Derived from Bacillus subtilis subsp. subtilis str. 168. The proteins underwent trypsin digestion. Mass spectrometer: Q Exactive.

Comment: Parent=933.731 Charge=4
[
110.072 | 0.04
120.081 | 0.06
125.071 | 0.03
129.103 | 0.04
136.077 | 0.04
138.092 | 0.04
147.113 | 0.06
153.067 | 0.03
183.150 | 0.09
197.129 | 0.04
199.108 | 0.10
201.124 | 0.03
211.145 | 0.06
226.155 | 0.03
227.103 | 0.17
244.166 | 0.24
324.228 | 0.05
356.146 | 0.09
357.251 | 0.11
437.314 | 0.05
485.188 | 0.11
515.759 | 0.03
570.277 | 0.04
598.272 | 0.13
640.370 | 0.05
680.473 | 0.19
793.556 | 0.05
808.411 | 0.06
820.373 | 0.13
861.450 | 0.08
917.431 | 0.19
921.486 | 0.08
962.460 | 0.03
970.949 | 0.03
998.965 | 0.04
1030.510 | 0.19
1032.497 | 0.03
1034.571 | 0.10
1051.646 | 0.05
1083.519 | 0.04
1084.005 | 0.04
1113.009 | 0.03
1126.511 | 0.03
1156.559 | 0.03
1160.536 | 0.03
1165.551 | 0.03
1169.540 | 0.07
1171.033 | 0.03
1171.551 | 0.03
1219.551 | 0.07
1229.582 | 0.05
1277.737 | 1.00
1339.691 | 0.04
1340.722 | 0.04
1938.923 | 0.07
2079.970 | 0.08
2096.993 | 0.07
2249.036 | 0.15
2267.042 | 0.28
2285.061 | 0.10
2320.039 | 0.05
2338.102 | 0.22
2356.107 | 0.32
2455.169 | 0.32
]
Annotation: 147.11 = y1, 244.17 = y2, 357.25 = y3, 680.47 = y6, 793.56 = y7, 1051.65 = y9, 1277.74 = y11, 820.37 = b6, 917.43 = b7, 1030.51 = b8, 515.76 = b8++, 1938.92 = b15, 2096.99 = b17, 2285.06 = b19, 2356.11 = b20, 2455.17 = b21, 129.10 = y1-H2O, 226.16 = y2-H2O, 2079.97 = b17-NH3, 1083.52 = b18-H2O++, 1084.01 = b18-NH3++, 2267.04 = b19-H2O, 2338.10 = b20-H2O, 1169.54 = b20-H2O++, 183.15 = PI-CO internal, 197.13 = PV internal, 199.11 = EP-CO internal, 211.15 = PI internal, 227.10 = EP internal, 324.23 = LPL internal, 356.15 = PEE internal, 437.31 = LPLI internal, 485.19 = PEEE internal, 598.27 = PEEEL internal, 110.07 = immonium H, 136.08 = immonium Y
Possible sequences:
1. QRYWGEPIPVIHW(+31.99)EDGTSTAVPEEELPLILPK, probability 35%
Measured neutral mass: 3730.895 Da